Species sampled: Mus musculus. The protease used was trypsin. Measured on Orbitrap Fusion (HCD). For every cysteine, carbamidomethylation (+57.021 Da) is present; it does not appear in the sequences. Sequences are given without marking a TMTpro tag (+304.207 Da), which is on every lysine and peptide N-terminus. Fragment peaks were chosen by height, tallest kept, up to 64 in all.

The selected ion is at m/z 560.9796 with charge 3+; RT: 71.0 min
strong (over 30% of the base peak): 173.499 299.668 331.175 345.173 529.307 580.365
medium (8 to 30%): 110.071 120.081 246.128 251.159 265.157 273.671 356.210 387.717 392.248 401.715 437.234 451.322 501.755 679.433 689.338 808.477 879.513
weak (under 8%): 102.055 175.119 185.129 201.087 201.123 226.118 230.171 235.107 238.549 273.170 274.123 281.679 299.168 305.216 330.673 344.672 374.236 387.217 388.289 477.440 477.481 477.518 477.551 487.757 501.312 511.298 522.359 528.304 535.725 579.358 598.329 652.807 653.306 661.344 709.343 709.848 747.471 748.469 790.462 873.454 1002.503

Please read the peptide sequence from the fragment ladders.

Precursor m/z 560.9796, charge 3+, neutral mass 1679.917 Da.

y ions, from the C-terminus, starting at water plus a proton (19.018):
y1 451.322: +432.304 = K(+304.21)
y2 580.365: +129.043 = E
y3 679.433: +99.068 = V
y4 808.477: +129.044 = E
y5 879.513: +71.036 = A
Last y ion to MH+: 801.41 = a stretch that the mass alone does not identify

b ions, from the N-terminus, starting at a proton (1.007):
b1 392.248: +391.241 = S with the terminal +304.21
b2 529.307: +137.059 = H
b3 689.338: +160.031 = C(+57.02)
b5 873.454: +184.116 = a gap that fits A + L/I (order open)
b6 1002.503: +129.049 = E
Mass difference, last b ion to MH+ minus H2O: 660.41 = a stretch that the mass alone does not identify

b 689.338 plus y 879.513 differs from the neutral mass plus two protons by 113.08 = L/I

The matched peptide is SHCIAEVEK, calculated mass 1679.916 Da. Caveat: nothing in these steps tells L from I.

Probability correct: 99%
Labelled peaks:
451.322	y1
580.365	y2
679.433	y3
808.477	y4
879.513	y5
392.248	b1
529.307	b2
265.157	b2++
689.338	b3
345.173	b3++
401.715	b4++
873.454	b5
437.234	b5++
1002.503	b6
501.755	b6++
281.679	y2-H2O++
790.462	y4-H2O
511.298	b2-H2O
501.312	a2
661.344	a3
185.129	int IA
201.087	int AE
246.128	int CI-CO
274.123	int CI
102.055	immonium E
110.071	immonium H
305.216	cleaved tag